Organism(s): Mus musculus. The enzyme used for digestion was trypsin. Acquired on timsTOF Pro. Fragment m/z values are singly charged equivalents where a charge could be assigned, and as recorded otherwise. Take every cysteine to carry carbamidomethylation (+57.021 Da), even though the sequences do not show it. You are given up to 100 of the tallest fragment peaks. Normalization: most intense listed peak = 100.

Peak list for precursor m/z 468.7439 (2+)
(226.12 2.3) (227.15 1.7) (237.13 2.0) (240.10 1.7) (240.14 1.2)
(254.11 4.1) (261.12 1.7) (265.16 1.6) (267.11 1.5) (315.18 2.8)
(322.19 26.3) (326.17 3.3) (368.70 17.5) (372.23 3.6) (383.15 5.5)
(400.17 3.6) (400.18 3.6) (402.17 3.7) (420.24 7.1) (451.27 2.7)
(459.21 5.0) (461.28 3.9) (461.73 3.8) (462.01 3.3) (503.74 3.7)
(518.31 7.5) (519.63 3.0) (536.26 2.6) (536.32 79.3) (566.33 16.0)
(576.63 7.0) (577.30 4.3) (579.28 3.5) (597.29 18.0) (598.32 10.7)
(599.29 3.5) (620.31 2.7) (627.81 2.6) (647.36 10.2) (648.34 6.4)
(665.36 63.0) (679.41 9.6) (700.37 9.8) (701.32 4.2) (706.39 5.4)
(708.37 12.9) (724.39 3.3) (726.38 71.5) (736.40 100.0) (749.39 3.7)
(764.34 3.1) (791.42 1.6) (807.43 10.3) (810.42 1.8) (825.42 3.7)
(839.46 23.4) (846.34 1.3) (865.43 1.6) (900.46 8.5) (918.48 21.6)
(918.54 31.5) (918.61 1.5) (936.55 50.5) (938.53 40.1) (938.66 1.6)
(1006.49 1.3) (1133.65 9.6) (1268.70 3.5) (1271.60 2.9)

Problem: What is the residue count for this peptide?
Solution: Its length is 7 residues.

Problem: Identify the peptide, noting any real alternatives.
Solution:
1) EAAEK[hydroxyisobutyryl]FR (90%)

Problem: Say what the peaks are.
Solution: 736.40 is y5+ | 536.32 is y3+ | 665.36 is y4+ | 322.19 is y2+ | 597.29 is b5-H2O+ | 368.70 is y5++ | 807.43 is y6+ | 647.36 is y4-H2O+ | 518.31 is y3-H2O+ | 648.34 is y4-NH3+ | 383.15 is b4-H2O+ | 254.11 is b3-H2O+